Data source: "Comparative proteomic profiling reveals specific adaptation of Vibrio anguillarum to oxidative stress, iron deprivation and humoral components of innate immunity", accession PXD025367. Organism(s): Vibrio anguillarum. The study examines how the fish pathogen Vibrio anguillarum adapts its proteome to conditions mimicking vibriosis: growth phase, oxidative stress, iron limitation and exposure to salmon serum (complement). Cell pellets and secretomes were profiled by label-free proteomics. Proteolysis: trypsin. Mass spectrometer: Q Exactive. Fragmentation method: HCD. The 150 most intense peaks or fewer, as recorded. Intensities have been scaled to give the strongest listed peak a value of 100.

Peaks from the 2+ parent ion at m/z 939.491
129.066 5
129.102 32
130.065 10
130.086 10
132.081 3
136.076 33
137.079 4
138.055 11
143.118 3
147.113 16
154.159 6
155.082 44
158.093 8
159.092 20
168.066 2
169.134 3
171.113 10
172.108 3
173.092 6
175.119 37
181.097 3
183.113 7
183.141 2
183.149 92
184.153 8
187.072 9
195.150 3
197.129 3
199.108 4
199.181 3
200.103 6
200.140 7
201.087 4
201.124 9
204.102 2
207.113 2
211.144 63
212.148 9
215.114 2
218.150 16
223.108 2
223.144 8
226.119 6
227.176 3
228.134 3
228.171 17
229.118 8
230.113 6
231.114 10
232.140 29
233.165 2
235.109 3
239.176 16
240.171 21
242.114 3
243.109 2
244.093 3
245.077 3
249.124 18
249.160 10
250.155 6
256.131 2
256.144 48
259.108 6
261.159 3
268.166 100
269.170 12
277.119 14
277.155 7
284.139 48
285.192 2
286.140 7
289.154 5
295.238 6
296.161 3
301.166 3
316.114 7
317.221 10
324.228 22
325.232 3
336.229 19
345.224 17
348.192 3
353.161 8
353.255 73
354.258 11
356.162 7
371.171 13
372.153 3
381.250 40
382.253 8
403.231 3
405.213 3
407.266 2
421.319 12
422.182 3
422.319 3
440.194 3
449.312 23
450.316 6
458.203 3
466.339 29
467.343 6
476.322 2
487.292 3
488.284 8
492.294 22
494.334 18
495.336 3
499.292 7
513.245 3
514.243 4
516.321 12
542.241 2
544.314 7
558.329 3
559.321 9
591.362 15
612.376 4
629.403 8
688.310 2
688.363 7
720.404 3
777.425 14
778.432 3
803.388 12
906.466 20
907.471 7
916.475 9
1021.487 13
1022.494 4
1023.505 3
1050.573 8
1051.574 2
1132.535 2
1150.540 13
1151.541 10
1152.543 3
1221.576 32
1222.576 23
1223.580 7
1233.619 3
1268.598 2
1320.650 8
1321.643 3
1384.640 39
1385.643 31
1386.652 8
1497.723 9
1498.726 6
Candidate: LGPLLYAEDEGEVFLGR (0.99)
Explained intensity: 46%
Cleavages seen: 15 of 16
Protein: ATP-dependent zinc metalloprotease FtsH (ftsH, A0AAW4ADW0)
Fragment annotation: 136.076 Imm-Y, 137.079 Imm-Y+i, 143.118 a2, 158.093 y1-NH3, 171.113 b2, 175.119 y1, 215.114 y2-NH3, 232.140 y2, 240.171 a3, 250.155 b3-H2O, 268.166 b3, 269.170 b3+i, 286.140 GEV internal, 316.114 AED internal, 324.228 PLL internal, 325.232 PLL internal+i, 345.224 y3, 348.192 LYA internal, 353.255 a4, 354.258 a4+i, 381.250 b4, 382.253 b4+i, 466.339 a5, 467.343 a5+i, 476.322 b5-H2O, 487.292 PLLY internal, 492.294 y4, 494.334 b5, 495.336 b5+i, 558.329 PLLYA internal, 591.362 y5, 720.404 y6, 777.425 y7, 778.432 y7+i, 906.466 y8, 907.471 y8+i, 1021.487 y9, 1022.494 y9+i, 1023.505 y9+2i, 1132.535 y10-H2O, 1150.540 y10, 1151.541 y10+i, 1152.543 y10+2i, 1221.576 y11, 1222.576 y11+i, 1223.580 y11+2i, 1384.640 y12, 1385.643 y12+i, 1386.652 y12+2i, 1497.723 y13, 1498.726 y13+i